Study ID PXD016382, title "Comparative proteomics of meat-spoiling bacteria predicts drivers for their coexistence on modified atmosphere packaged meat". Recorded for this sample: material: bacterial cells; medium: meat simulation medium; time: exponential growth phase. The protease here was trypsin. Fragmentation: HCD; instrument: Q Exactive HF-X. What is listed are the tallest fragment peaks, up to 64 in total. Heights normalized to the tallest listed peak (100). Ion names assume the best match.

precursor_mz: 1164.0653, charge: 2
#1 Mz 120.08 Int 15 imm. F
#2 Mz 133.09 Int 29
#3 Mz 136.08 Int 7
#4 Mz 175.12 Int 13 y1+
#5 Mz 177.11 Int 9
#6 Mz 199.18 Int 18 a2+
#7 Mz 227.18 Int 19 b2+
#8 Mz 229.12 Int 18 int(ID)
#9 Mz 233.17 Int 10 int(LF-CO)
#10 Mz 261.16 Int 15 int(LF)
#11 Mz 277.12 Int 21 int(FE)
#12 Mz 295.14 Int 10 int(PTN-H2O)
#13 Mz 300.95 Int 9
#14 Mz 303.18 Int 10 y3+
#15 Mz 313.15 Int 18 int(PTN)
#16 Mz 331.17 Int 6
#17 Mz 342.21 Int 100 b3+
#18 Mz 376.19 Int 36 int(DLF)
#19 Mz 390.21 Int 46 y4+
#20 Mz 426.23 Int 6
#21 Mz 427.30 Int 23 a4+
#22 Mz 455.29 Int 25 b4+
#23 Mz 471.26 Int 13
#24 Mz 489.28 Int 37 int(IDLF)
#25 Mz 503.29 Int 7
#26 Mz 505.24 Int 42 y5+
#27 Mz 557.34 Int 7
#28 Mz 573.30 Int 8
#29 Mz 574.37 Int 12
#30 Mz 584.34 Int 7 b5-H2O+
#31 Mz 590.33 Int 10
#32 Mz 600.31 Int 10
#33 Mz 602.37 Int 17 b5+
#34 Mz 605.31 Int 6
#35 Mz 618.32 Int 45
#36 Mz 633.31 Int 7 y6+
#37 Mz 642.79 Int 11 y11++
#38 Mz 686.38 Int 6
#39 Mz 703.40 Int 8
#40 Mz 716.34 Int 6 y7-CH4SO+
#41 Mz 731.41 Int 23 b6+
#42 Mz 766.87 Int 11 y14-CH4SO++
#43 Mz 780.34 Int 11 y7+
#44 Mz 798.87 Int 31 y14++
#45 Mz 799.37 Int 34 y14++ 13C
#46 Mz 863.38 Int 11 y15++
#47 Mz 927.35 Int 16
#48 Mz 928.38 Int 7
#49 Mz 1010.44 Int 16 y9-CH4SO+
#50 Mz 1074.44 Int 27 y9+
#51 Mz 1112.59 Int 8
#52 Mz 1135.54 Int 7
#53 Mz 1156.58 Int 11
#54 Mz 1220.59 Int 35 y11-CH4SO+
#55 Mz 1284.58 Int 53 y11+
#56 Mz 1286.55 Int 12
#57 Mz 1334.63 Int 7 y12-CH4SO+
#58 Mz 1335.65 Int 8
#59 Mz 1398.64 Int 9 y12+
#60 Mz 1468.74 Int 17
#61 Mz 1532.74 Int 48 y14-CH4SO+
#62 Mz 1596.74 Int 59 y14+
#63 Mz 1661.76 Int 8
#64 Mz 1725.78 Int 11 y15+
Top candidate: LIDLFEPTNPIFM(+15.99)M(+15.99)QDSGAR - 90%
Molecular formula: C102H159N25O33S2
Mass error: +8.0 ppm
Explained intensity: 76%
Backbone bonds with an ion: 14 of 19
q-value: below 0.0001